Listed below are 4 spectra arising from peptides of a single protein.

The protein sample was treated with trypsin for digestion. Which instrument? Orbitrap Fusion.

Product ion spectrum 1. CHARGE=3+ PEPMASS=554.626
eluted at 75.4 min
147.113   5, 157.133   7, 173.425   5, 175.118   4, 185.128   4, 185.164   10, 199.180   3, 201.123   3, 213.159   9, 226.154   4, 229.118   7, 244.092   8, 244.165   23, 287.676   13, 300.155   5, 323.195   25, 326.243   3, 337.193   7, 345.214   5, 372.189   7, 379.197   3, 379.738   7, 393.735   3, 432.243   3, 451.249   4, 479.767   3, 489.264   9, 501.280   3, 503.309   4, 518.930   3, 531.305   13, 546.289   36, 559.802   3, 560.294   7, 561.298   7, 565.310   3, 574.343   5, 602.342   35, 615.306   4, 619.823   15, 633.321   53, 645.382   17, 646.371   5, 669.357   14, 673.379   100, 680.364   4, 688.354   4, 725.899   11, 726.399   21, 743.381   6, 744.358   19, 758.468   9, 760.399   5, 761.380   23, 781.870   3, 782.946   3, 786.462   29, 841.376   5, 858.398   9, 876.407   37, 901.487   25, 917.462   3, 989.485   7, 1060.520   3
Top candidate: GRGFIAALDQSGGSTPK
Match confidence: near certain, 99%
Matched peaks: 147.113 y1, 244.165 y2, 345.214 y3, 432.243 y4, 489.264 y5, 546.289 y6, 633.321 y7, 761.380 y8, 876.407 y9, 989.485 y10, 1060.520 y11, 531.305 b5, 602.342 b6, 673.379 b7, 337.193 b7(2+), 786.462 b8, 393.735 b8(2+), 901.487 b9, 451.249 b9(2+), 226.154 y2-18, 615.306 y7-18, 744.358 y8-17, 372.189 y8-18(2+), 858.398 y9-18, 503.309 a5, 574.343 a6, 645.382 a7, 758.468 a8, 157.133 IA-28 internal, 185.128 IA internal, 201.123 LD-28 internal, 229.118 LD internal, 244.092 DQ internal, 300.155 ALD internal

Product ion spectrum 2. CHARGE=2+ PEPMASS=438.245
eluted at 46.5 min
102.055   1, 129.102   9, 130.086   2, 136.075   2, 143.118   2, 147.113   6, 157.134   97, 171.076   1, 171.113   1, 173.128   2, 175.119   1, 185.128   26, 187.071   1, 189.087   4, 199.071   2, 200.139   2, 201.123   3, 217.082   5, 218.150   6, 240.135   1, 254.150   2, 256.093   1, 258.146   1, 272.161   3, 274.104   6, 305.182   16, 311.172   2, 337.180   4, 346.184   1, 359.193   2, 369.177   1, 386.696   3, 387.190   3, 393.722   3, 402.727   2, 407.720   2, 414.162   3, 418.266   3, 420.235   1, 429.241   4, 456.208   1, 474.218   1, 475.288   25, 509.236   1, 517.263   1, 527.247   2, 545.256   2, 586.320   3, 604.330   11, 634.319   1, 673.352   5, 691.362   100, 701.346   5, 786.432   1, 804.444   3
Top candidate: ALSEGLSAK
Match confidence: near certain, 99%
Matched peaks: 147.113 y1, 218.150 y2, 305.182 y3, 418.266 y4, 475.288 y5, 604.330 y6, 691.362 y7, 346.184 y7(2+), 804.444 y8, 402.727 y8(2+), 185.128 b2, 272.161 b3, 129.102 y1-18, 130.086 y1-17, 200.139 y2-18, 201.123 y2-17, 586.320 y6-18, 673.352 y7-18, 337.180 y7-18(2+), 786.432 y8-18, 393.722 y8-18(2+), 254.150 b3-18, 157.134 a2, 429.241 parent-18(2+), 143.118 GL-28 internal, 171.113 GL internal, 187.071 EG internal, 189.087 SE-28 internal, 199.071 SE-18 internal, 217.082 SE internal, 240.135 GLS-18 internal, 256.093 SEG-18 internal, 258.146 GLS internal, 274.104 SEG internal, 387.190 LSEG internal, 102.055 imm(E)

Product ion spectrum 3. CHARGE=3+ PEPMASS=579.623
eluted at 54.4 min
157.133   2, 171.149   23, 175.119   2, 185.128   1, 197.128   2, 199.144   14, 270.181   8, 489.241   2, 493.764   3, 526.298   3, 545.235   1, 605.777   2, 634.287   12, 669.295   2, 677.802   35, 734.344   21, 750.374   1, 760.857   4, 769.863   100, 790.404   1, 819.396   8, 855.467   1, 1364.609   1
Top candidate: VVALSGGYSREEANER
Match confidence: near certain, 99%
Matched peaks: 175.119 y1, 489.241 y4, 605.777 y10(2+), 634.287 y11(2+), 677.802 y12(2+), 734.344 y13(2+), 769.863 y14(2+), 819.396 y15(2+), 199.144 b2, 270.181 b3, 669.295 y12-17(2+), 760.857 y14-18(2+), 171.149 a2, 157.133 AL-28 internal, 185.128 AL internal

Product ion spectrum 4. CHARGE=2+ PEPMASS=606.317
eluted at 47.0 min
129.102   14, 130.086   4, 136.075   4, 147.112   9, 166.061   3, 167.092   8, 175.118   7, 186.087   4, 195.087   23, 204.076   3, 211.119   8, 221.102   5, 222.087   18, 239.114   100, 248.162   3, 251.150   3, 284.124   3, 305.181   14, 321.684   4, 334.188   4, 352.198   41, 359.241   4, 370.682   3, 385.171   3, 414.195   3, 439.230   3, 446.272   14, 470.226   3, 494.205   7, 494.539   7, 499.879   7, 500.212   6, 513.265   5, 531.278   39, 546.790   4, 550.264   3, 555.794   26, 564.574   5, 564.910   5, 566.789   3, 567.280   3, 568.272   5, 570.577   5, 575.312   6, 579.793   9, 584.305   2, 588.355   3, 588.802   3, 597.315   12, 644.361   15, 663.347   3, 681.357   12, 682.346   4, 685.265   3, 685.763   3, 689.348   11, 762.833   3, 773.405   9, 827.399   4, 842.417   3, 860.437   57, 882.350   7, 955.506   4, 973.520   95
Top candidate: THLSELPEGTK
Match confidence: near certain, 99%
Matched peaks: 147.112 y1, 248.162 y2, 305.181 y3, 531.278 y5, 644.361 y6, 773.405 y7, 860.437 y8, 973.520 y9, 555.794 y10(2+), 239.114 b2, 352.198 b3, 439.230 b4, 568.272 b5, 681.357 b6, 129.102 y1-18, 130.086 y1-17, 513.265 y5-18, 955.506 y9-18, 546.790 y10-18(2+), 221.102 b2-18, 334.188 b3-18, 550.264 b5-18, 663.347 b6-18, 211.119 a2, 597.315 parent-18(2+), 251.150 HL internal, 284.124 PEG internal, 385.171 PEGT internal

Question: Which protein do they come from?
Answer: Fructose-bisphosphate aldolase class 1 (fda, A0AA41K4F5, Enterocloster citroniae).

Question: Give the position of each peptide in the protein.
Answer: GRGFIAALDQSGGSTPK (12-28), THLSELPEGTK (199-209), VVALSGGYSREEANER (235-250), ALSEGLSAK (264-272).

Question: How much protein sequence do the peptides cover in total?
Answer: Coverage: 53 of 295 residues, 18%.